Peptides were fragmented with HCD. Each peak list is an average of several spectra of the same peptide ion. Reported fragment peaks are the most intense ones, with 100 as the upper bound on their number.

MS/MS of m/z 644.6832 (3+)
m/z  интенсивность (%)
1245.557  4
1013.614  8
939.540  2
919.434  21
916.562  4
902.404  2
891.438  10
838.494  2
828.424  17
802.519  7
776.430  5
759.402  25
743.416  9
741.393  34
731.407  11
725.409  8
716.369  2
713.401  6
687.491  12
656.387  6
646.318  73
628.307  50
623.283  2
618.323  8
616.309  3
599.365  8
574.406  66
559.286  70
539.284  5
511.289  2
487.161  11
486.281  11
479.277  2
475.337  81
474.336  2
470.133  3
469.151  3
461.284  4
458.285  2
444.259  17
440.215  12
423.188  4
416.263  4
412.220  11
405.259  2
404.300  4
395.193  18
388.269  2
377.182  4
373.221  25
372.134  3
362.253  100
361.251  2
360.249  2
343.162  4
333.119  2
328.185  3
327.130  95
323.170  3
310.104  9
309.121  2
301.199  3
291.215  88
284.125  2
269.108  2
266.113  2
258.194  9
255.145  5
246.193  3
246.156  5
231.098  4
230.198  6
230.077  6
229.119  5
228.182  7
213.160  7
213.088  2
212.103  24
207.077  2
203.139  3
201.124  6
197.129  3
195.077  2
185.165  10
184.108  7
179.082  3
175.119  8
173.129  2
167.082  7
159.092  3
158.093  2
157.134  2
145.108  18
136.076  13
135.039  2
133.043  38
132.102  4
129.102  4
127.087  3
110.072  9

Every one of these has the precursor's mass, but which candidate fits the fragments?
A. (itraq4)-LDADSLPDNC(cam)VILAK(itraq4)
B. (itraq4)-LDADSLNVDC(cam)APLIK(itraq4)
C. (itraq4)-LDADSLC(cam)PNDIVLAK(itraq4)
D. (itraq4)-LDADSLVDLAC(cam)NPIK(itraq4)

C, namely (itraq4)-LDADSLC(cam)PNDIVLAK(itraq4).

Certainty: 99%
Explained peaks: y1 = 291.22, y2 = 362.25, y3 = 475.34, y4 = 574.41, y5 = 687.49, y6 = 802.52, y7 = 916.56, y8 = 1013.61, b1 = 258.19, b2 = 373.22, b3 = 444.26, b4 = 559.29, b5 = 646.32, b6 = 759.40, b7 = 919.43, b10 = 1245.56, b5-H2O = 628.31, b6-H2O = 741.39, a1 = 230.20, a3 = 416.26, a5 = 618.32, a6 = 731.41, a7 = 891.44, SL-CO internal = 173.13, PN-CO internal = 184.11, IV-CO internal = 185.17, SL internal = 201.12, PN internal = 212.10, IV internal = 213.16, DI internal = 229.12, ND internal = 230.08, PND internal = 327.13, DIV internal = 328.19, NDI internal = 343.16, C(cam)PN internal = 372.13, PNDI internal = 440.22, C(cam)PND internal = 487.16, PNDIV internal = 539.28, imm. C(cam) = 133.04, whole tag = 145.11